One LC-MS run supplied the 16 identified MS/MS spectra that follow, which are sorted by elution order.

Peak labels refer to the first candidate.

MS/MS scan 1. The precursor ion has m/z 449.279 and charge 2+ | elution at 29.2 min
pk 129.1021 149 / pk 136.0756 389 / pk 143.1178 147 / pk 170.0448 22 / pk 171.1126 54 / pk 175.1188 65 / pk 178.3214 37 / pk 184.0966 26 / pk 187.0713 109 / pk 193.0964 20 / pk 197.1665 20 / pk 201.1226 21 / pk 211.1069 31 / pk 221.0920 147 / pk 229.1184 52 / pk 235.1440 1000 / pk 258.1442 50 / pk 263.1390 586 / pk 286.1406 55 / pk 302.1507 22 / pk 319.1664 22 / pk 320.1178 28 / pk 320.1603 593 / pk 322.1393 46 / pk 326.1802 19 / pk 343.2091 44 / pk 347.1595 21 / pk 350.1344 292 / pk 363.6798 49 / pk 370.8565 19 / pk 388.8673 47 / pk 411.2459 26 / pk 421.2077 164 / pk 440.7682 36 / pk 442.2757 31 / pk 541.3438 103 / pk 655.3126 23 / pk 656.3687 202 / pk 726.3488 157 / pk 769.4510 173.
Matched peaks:
175.1188  y1
326.1802  y3-NH3
343.2091  y3
440.7682  parent-NH3^2+
442.2757  y4
541.3438  y5
656.3687  y6
769.4510  y7
First choice: KLDVVPAR - 90%
Modified residues: none; From protein: Uncharacterized protein (AAT19DRAFT_14568, A0A2T0A877); Location: 429-436; Residues whose order the peaks leave open: P6-A7

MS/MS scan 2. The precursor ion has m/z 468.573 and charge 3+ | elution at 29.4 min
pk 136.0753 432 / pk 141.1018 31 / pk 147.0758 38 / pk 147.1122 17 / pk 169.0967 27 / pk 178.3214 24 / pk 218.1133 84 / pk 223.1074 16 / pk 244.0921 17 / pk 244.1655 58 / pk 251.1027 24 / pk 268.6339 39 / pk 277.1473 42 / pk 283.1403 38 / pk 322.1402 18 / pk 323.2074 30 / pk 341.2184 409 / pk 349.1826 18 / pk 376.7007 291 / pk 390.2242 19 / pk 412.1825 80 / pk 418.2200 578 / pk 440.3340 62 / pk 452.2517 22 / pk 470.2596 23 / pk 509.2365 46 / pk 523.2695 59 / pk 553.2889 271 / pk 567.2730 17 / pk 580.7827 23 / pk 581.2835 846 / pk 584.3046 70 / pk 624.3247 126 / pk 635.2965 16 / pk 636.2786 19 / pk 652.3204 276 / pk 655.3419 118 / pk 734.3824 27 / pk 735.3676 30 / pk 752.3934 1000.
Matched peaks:
136.0753  imm Y
141.1018  internal-AP-CO
147.1122  y1
169.0967  internal-AP
244.0921  internal-NE
244.1655  y2
283.1403  internal-PAN
323.2074  y3-H2O
341.2184  y3
376.7007  y7^2+
390.2242  a3
412.1825  internal-PANE
418.2200  b3
452.2517  y4-H2O
470.2596  y4
509.2365  internal-PANEP
553.2889  a4
567.2730  y5-NH3
580.7827  b10^2+
581.2835  b4
584.3046  y5
624.3247  a5
635.2965  b5-NH3
652.3204  b5
655.3419  y6
734.3824  y7-H2O
735.3676  y7-NH3
752.3934  y7
First choice: RFNYAPANEPPK - 99%
Modified residues: none; Residues whose order the peaks leave open: R1-N3

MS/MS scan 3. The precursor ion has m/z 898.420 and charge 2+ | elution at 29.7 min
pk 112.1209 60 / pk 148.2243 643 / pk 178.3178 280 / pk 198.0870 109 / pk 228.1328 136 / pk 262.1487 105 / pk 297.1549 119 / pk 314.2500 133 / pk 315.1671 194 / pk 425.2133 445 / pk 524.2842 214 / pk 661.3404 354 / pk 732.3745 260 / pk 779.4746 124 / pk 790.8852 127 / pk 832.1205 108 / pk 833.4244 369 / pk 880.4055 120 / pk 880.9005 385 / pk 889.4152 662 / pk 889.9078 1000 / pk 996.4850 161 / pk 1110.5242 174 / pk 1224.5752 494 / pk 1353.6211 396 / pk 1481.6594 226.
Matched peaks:
198.0870  b2-H2O
228.1328  internal-VQ
262.1487  y2
297.1549  b3-H2O
315.1671  b3
425.2133  y3
524.2842  y4
661.3404  y5
732.3745  y6
790.8852  y13^2+
833.4244  y7
889.4152  parent-H2O^2+
889.9078  parent-NH3^2+
996.4850  y8
1110.5242  y9
1224.5752  y10
1353.6211  y11
1481.6594  y12
First choice: QSVQENNYTAHVYSR - 99%
Modified residues: none; Residues whose order the peaks leave open: Q1-S2, S14-R15

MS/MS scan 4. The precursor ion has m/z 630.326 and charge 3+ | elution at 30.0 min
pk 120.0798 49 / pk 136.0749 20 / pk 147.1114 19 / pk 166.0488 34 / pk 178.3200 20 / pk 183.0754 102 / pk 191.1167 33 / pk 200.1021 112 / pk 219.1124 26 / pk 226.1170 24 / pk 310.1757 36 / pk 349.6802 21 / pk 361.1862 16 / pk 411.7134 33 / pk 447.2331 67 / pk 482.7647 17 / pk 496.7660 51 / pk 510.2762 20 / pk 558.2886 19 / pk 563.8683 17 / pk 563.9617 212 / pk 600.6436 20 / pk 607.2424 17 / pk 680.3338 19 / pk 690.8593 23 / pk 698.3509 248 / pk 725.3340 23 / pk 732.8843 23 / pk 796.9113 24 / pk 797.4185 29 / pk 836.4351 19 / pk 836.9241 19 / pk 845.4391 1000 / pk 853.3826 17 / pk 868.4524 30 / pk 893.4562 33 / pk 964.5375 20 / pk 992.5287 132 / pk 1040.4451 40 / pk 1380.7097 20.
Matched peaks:
136.0749  imm Y
147.1114  y1
183.0754  b2-NH3
200.1021  b2
226.1170  internal-QP
310.1757  y2
349.6802  y6^2+
447.2331  b8^2+
510.2762  internal-QPQR
563.9617  y15^3+
698.3509  y6
732.8843  y13^2+
796.9113  y14^2+
797.4185  y7
836.4351  y15-H2O^2+
836.9241  y15-NH3^2+
845.4391  y15^2+
868.4524  y8
893.4562  b8
First choice: AQPQRQPSQAVPAGYYK - 99%
Modified residues: none; Residues whose order the peaks leave open: A1-Q2, R5-S8, P12-Y15

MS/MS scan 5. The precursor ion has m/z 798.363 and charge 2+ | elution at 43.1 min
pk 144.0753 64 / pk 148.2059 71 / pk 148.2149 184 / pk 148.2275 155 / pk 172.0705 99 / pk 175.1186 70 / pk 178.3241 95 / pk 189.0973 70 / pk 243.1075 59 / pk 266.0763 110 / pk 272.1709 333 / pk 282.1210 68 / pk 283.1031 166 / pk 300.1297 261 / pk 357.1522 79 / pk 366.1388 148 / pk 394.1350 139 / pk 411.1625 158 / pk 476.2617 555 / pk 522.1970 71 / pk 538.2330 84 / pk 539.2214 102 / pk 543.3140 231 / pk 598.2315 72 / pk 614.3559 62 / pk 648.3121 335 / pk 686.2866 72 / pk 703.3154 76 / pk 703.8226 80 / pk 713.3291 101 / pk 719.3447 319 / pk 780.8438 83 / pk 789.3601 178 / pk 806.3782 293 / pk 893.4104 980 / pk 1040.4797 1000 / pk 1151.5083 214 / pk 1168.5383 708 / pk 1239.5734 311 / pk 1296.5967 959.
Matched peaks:
144.0753  a2
172.0705  b2
175.1186  y1
243.1075  internal-GQG
272.1709  y2
282.1210  b3-H2O
283.1031  b3-NH3
300.1297  b3
357.1522  b4
411.1625  b5-NH3
476.2617  y4
538.2330  b6-H2O
539.2214  b6-NH3
648.3121  y6
686.2866  b7-NH3
703.3154  b7
703.8226  y14-H2O^2+
719.3447  y7
789.3601  parent-H2O^2+
806.3782  y8
893.4104  y9
1040.4797  y10
1151.5083  y11-NH3
1168.5383  y11
1239.5734  y12
1296.5967  y13
First choice: NGQGAQFSSAGDGFPR - 99%
Modified residues: none; From protein: UNC-50-like protein (Rt10032_c04g1903, A0A511KD66); Location: 10-25; Residues whose order the peaks leave open: N1-G2, G11-D12, G13-F14

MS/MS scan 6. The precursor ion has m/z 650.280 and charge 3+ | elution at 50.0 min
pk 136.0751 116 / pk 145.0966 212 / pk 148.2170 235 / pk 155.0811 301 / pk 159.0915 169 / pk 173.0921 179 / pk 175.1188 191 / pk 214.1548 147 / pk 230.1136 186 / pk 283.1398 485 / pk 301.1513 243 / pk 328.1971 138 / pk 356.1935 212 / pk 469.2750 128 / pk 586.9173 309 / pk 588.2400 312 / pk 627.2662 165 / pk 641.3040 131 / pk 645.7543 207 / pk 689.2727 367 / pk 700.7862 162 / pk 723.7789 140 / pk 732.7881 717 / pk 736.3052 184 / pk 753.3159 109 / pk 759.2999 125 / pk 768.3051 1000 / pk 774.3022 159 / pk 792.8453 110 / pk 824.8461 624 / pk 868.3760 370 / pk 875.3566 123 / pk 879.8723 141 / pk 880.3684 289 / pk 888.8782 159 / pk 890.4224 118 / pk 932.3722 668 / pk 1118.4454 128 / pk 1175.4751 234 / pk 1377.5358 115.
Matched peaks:
145.0966  a2
155.0811  b2-H2O
159.0915  imm W
173.0921  b2
175.1188  y1
230.1136  internal-TQ
283.1398  b3-H2O
301.1513  b3
588.2400  y9^2+
627.2662  y4
645.7543  y10^2+
689.2727  y11^2+
700.7862  y12-CH4SO^2+
723.7789  y12-H2O^2+
732.7881  y12^2+
736.3052  y13-CH4SO^2+
759.2999  y13-H2O^2+
768.3051  y13^2+
774.3022  y5
792.8453  y14-CH4SO^2+
824.8461  y14^2+
868.3760  y7-CH4SO
875.3566  y6
879.8723  y15-H2O^2+
880.3684  y15-NH3^2+
888.8782  y15^2+
932.3722  y7
1118.4454  y8
1175.4751  y9
1377.5358  y11
First choice: ATQLASSDGWGTM[+15.9949]C[+125.0477]SHR - 99%
Modified residues: oxidation on M13 and N-ethylmaleimide on C14; Residues whose order the peaks leave open: A1-T2, C14-H16

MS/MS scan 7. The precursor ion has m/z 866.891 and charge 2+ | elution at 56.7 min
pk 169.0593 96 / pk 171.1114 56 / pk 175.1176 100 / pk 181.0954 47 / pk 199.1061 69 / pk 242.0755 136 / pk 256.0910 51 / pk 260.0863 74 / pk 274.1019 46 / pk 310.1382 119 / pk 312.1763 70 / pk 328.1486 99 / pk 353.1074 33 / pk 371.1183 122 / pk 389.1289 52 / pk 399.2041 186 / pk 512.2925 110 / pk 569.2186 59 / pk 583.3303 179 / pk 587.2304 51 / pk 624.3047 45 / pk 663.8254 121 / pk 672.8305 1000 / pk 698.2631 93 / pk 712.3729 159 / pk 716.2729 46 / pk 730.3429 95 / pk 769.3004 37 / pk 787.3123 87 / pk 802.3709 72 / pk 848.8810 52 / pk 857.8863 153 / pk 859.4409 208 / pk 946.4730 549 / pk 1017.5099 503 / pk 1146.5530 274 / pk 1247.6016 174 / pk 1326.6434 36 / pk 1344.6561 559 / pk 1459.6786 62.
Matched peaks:
169.0593  b2-H2O
171.1114  internal-PT-CO
175.1176  y1
181.0954  internal-PT-H2O
199.1061  internal-PT
242.0755  internal-GSD-H2O
256.0910  b3-H2O
260.0863  internal-GSD
274.1019  b3
310.1382  internal-PTE-H2O
312.1763  y2
328.1486  internal-PTE
371.1183  b4-H2O
389.1289  b4
512.2925  y4
569.2186  b6-H2O
583.3303  y5
587.2304  b6
624.3047  y11^2+
663.8254  y12-H2O^2+
672.8305  y12^2+
698.2631  b7-H2O
712.3729  y6
716.2729  b7
730.3429  y13^2+
769.3004  b8-H2O
787.3123  b8
802.3709  y15^2+
857.8863  parent-H2O^2+
859.4409  y7
946.4730  y8
1017.5099  y9
1146.5530  y10
1247.6016  y11
1326.6434  y12-H2O
1344.6561  y12
1459.6786  y13
First choice: [+42.0106]-SGSDPTEASFEALSHR - 99%
Modified residues: acetylation on the N-terminus; Residues whose order the peaks leave open: G2-S3, L13-S14

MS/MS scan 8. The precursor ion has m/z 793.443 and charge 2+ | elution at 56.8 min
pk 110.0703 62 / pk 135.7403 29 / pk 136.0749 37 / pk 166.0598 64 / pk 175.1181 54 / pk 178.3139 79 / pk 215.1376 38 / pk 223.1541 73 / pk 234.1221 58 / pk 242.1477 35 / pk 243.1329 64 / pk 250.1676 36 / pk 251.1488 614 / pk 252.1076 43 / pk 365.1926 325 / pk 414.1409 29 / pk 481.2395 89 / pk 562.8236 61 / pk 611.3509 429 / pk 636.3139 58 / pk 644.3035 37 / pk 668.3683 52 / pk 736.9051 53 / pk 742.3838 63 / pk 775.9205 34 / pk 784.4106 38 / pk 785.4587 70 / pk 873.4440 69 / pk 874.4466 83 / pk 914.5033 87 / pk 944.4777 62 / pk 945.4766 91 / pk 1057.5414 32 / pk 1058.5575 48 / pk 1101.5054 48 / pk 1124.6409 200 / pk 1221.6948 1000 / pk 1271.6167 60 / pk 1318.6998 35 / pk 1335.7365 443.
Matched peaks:
110.0703  imm H
175.1181  y1
215.1376  internal-LE-CO
223.1541  a2
243.1329  internal-LE
251.1488  b2
252.1076  internal-HN
365.1926  b3
562.8236  y10^2+
611.3509  y11^2+
668.3683  y12^2+
736.9051  y13^2+
785.4587  y7
914.5033  b8
1124.6409  y10
1221.6948  y11
1318.6998  y12-NH3
1335.7365  y12
First choice: LHNPPLELGNNLVR - 99%
Modified residues: none; From protein: BY PROTMAP: gi|472584877|gb|EMS22452.1| dTDP-4-dehydrorhamnose reductase [Rhodosporidium toruloides NP11] gi|647400988|emb|CDR46904.1| RHTO0S13e03136g1_1 [Rhodosporidium toruloides] (FGENESH: predicted gene_18.22, A0A0K3CSJ7); Location: 248-261; Residues whose order the peaks leave open: P5-E7, G9-V13

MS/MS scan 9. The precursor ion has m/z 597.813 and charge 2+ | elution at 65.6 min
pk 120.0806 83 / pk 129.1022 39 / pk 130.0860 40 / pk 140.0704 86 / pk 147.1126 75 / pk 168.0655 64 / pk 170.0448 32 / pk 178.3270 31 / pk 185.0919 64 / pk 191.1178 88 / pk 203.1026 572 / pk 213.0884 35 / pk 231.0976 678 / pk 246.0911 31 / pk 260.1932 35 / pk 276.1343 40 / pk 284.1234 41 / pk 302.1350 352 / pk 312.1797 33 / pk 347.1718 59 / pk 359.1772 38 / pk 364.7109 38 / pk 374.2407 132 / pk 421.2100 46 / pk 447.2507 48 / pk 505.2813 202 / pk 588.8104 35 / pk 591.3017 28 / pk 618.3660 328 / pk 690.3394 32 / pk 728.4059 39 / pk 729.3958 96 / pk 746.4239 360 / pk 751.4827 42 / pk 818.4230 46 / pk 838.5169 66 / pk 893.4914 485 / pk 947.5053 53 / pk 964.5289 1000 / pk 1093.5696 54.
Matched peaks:
120.0806  imm F
129.1022  y1-H2O
130.0860  y1-NH3
147.1126  y1
203.1026  a2
213.0884  b2-H2O
231.0976  b2
246.0911  internal-MN
260.1932  y2
276.1343  internal-FQ
284.1234  b3-H2O
302.1350  b3
347.1718  internal-AFQ
359.1772  internal-LMN
374.2407  y3
447.2507  y7^2+
505.2813  y4
588.8104  parent-H2O^2+
618.3660  y5
690.3394  b6
729.3958  y6-NH3
746.4239  y6
893.4914  y7
947.5053  y8-NH3
964.5289  y8
1093.5696  y9
First choice: TEAFQLMNIK - 99%
Modified residues: none; Residues whose order the peaks leave open: none

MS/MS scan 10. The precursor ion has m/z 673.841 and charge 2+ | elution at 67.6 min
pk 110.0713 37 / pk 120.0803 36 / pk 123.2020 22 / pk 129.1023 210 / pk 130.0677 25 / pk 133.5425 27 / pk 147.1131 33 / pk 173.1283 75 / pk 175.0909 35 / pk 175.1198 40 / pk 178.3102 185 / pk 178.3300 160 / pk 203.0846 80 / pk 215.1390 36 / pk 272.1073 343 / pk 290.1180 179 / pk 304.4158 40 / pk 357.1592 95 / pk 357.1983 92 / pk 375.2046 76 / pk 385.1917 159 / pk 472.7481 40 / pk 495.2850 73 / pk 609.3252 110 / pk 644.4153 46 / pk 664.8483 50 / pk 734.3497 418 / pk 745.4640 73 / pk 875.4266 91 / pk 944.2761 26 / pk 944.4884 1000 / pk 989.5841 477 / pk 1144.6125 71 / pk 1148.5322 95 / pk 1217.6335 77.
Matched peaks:
120.0803  imm F
129.1023  y1-H2O
147.1131  y1
175.0909  a2
203.0846  b2
272.1073  b3-H2O
290.1180  b3
385.1917  b4-H2O
472.7481  y8^2+
734.3497  y6
944.4884  y8
1144.6125  y10
First choice: MASIPIPNDFNK - 90%
Modified residues: none; Residues whose order the peaks leave open: M1-A2, P5-I6, P7-N11

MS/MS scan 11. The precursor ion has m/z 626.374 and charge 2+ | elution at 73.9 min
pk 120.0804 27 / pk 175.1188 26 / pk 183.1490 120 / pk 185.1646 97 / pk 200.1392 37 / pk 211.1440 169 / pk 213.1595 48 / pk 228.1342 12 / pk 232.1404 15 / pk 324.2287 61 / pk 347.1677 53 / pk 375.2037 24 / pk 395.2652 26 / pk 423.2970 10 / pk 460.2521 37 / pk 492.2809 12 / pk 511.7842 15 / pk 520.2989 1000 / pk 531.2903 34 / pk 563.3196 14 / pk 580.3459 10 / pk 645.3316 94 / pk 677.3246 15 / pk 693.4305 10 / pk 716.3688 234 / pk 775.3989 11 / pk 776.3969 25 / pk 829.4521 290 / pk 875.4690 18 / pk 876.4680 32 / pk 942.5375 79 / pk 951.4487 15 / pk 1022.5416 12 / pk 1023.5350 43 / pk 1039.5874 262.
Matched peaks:
175.1188  y1
183.1490  internal-PL-CO
185.1646  a2
211.1440  internal-PL
213.1595  b2
324.2287  internal-PLI
347.1677  y3
395.2652  internal-PLIA
423.2970  b4
460.2521  y4
511.7842  y10-NH3^2+
520.2989  y10^2+
531.2903  y5
580.3459  internal-PLIANA
645.3316  y6
716.3688  y7
829.4521  y8
942.5375  y9
1039.5874  y10
First choice: LVPLIANAIGDR - 99%
Modified residues: none; Residues whose order the peaks leave open: L1-V2, G10-D11

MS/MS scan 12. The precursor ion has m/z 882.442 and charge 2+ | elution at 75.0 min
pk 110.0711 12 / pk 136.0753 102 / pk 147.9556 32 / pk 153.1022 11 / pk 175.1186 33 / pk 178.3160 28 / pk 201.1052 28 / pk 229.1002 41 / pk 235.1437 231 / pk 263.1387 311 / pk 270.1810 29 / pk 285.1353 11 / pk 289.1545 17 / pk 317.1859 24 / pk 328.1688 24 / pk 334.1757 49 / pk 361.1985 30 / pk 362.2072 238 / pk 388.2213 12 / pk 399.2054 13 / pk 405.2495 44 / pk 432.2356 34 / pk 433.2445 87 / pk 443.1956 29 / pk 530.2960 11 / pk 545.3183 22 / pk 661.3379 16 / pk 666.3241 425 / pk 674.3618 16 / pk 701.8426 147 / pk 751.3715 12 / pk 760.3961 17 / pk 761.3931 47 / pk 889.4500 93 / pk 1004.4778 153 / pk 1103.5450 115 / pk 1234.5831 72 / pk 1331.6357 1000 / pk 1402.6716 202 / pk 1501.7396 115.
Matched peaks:
136.0753  imm Y
175.1186  y1
201.1052  internal-PM-CO
229.1002  internal-PM
235.1437  a2
263.1387  b2
270.1810  internal-VVA
328.1688  internal-PMV
361.1985  y2
362.2072  b3
399.2054  internal-VAPM
405.2495  a4
432.2356  y3
433.2445  b4
443.1956  internal-PMVD
530.2960  b5
545.3183  y4
661.3379  b6
666.3241  y11^2+
674.3618  y5
701.8426  y12^2+
751.3715  y13^2+
760.3961  b7
761.3931  y6
889.4500  y7
1004.4778  y8
1103.5450  y9
1234.5831  y10
1331.6357  y11
1402.6716  y12
1501.7396  y13
First choice: YVVAPMVDQSELAWR - 99%
Modified residues: none; Residues whose order the peaks leave open: Y1-V2

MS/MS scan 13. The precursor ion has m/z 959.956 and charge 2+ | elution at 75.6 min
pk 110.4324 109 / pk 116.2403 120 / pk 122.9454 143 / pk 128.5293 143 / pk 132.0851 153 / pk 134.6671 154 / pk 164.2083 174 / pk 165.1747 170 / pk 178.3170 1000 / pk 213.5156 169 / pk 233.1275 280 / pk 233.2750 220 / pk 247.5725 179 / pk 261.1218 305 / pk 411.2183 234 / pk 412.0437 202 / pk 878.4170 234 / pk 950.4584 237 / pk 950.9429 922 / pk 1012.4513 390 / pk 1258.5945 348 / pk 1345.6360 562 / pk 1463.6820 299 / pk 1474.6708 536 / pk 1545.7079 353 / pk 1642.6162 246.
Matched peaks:
233.1275  a2
261.1218  b2
878.4170  y16^2+
950.9429  parent-H2O^2+
1012.4513  y9
1258.5945  y11
1345.6360  y12
1474.6708  y13
1545.7079  y14
First choice: YPLAESFVEYATSQGEK - 90%
Modified residues: none; From protein: Defective in cullin neddylation protein (FGENESH: predicted gene_7.364, A0A0K3CGL8); Location: 298-314; Residues whose order the peaks leave open: F7-V8, E9-K17

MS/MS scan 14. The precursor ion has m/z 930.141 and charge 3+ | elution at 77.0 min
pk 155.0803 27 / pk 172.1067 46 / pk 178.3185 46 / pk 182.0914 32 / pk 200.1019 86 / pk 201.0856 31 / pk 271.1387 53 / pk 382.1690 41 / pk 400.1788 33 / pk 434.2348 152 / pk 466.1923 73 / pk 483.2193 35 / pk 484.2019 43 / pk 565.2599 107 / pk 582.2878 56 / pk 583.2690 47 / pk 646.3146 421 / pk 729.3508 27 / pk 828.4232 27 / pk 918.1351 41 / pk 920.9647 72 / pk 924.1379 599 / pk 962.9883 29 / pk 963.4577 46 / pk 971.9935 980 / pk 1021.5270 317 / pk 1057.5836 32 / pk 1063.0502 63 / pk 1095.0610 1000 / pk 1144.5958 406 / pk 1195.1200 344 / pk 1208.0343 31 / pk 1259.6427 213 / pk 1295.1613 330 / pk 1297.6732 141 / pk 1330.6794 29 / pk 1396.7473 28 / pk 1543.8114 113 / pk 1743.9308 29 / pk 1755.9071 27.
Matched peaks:
172.1067  a2
182.0914  b2-H2O
200.1019  b2
201.0856  internal-AE
271.1387  b3
382.1690  b4-H2O
400.1788  b4
434.2348  y4
483.2193  b5-H2O
484.2019  b5-NH3
582.2878  b6-H2O
583.2690  b6-NH3
646.3146  y6
729.3508  b7-H2O
828.4232  b8-H2O
924.1379  parent-H2O^3+
962.9883  y19-H2O^2+
971.9935  y19^2+
1021.5270  y20^2+
1063.0502  b21-H2O^2+
1095.0610  y21^2+
1144.5958  y22^2+
1195.1200  y23^2+
1259.6427  y24^2+
1295.1613  y25^2+
1330.6794  y26^2+
First choice: QAAETVFVPLTIGGGIRDTTDPDGTTR - 90%
Modified residues: none; Residues whose order the peaks leave open: P9-D21, P22-D23, G24-R27

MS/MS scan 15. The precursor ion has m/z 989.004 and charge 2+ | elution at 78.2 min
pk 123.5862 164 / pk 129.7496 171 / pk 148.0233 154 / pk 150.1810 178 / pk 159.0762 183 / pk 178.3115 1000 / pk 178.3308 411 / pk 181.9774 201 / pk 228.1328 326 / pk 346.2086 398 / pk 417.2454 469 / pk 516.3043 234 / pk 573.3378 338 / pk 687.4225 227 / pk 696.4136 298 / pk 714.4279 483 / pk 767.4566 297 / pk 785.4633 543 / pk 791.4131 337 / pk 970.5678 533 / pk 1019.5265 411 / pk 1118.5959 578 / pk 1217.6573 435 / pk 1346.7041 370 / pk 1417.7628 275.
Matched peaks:
228.1328  b2
791.4131  y7
1019.5265  y9
1118.5959  y10
1217.6573  y11
1346.7041  y12
1417.7628  y13
First choice: NLGSSTAEVVEVVSDTELK - 90%
Modified residues: none; Residues whose order the peaks leave open: N1-L2, G3-T6, E11-V12, V13-K19

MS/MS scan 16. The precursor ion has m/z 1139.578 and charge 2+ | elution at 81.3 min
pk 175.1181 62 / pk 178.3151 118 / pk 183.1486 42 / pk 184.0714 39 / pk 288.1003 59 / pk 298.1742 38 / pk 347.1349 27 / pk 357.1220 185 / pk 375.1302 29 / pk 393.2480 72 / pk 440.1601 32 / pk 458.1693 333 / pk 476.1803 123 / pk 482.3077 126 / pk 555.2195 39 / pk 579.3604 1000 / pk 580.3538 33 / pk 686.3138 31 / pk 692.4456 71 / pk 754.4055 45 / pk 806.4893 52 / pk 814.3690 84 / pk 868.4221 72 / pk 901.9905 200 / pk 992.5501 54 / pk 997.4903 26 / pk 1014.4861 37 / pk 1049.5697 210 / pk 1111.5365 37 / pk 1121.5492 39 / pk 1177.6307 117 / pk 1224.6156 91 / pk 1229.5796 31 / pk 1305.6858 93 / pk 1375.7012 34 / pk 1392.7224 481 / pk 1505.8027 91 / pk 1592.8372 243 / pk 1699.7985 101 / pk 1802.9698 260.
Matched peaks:
175.1181  y1
288.1003  b2
298.1742  internal-PIS
347.1349  a3
357.1220  b3-H2O
375.1302  b3
458.1693  b4-H2O
476.1803  b4
482.3077  y4
555.2195  b5-H2O
579.3604  y5
686.3138  b6
692.4456  y6
806.4893  y7
868.4221  b8-H2O
901.9905  y17^2+
992.5501  y9
1049.5697  y10
1177.6307  y11
1229.5796  b11
1305.6858  y12
1375.7012  y13-NH3
1392.7224  y13
1505.8027  y14
1592.8372  y15
1699.7985  b16
1802.9698  y17
First choice: [+42.0106]-MNSTPISISQQGGENLPPPLR - 99%
Modified residues: acetylation on the N-terminus; Residues whose order the peaks leave open: M1-N2, P5-I6, G13-E14, P18-L20

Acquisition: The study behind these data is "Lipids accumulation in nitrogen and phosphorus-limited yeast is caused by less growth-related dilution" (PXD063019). Species in the dataset: Yarrowia lipolytica and Rhodotorula toruloides. Experimental condition: strain: IFO0880; material: cells; method: label-free data-dependent acquisition, Orbitrap Fusion Lumos. Digestion was done with trypsin. These are HCD spectra.